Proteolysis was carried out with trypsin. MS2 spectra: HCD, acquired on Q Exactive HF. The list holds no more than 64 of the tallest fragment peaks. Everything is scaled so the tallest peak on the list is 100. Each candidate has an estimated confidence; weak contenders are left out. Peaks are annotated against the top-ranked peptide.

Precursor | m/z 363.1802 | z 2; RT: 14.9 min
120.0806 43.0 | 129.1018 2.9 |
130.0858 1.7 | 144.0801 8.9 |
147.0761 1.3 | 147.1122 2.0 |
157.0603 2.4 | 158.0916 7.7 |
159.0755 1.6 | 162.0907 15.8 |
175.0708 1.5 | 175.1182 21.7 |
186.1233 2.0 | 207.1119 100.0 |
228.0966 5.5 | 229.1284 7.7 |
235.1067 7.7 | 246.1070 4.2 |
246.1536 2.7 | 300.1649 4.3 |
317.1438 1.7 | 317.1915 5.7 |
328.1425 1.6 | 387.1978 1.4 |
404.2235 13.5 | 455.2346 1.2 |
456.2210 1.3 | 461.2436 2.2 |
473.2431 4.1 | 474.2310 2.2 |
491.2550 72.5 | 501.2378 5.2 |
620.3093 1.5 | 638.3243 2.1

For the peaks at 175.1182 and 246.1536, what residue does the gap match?
Here the gap is 71.0354, a match for alanine (A) with its residue mass of 71.0371.

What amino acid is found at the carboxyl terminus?
It is arginine (R).

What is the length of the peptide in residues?
The peptide has 7 residues.

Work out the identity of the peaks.
207.1119 a2, 491.2550 y5, 120.0806 imm F, 175.1182 y1, 404.2235 y4, 158.0916 y1-NH3, 235.1067 b2, 229.1284 y2-NH3, 317.1915 y3, 228.0966 int SSA-H2O, 300.1649 y3-NH3, 246.1070 int SSA, 473.2431 y5-H2O, 246.1536 y2, 157.0603 int SS-H2O, 474.2310 y5-NH3, 638.3243 y6, 317.1438 int SSAA, 159.0755 int SA, 620.3093 y6-H2O, 175.0708 int SS, 387.1978 y4-NH3, 147.0761 int SS-CO

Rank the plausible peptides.
SFSSAAR
How sure: 99%

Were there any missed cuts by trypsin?
None present.

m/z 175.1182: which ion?
m/z 175.1182 represents y1, namely the last residue (R), charge 1+.

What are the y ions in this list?
y1, y2, y3, y4, y5 and y6.